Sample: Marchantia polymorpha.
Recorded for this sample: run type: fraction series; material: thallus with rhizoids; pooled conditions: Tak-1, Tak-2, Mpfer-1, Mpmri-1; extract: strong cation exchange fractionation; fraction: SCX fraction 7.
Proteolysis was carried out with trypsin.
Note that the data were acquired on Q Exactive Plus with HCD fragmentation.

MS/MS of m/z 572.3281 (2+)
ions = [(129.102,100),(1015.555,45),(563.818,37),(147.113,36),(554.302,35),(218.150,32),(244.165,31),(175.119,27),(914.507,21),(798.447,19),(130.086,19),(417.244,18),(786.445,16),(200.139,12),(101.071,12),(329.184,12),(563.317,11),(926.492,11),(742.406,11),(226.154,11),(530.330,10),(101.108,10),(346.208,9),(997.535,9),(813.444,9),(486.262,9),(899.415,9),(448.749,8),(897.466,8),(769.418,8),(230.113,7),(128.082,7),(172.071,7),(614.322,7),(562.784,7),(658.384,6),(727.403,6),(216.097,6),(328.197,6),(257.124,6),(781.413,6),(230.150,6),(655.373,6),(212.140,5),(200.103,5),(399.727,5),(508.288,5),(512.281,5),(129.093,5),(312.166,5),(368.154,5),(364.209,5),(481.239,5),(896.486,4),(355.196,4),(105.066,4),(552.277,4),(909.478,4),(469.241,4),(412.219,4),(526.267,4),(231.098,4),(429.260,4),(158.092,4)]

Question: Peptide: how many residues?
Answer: Peptide length = 10 residues.

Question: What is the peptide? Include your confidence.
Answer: KTQQQLAQAK (prob. 99%)

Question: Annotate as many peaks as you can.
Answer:
y1-H2O+ 129.102
y9+ 1015.555
prec-NH3++ 563.818
y1+ 147.113
y2+ 218.150
y8+ 914.507
b7+ 798.447
y1-NH3+ 130.086
y4+ 417.244
y7+ 786.445
y2-H2O+ 200.139
imm Q 101.071
y3-NH3+ 329.184
prec-H2O++ 563.317
b8+ 926.492
y5+ 530.330
a1+ 101.108
y3+ 346.208
b9+ 997.535
b4+ 486.262
y8-NH3+ 897.466
y7-NH3+ 769.418
internal TQ 230.113
b5+ 614.322
y6+ 658.384
b6+ 727.403
y3-H2O+ 328.197
internal QQ 257.124
b7-NH3+ 781.413
b2+ 230.150
b2-H2O+ 212.140
internal AQ 200.103
b7++ 399.727
y9++ 508.288
b6++ 364.209
b8-NH3+ 909.478
b4-NH3+ 469.241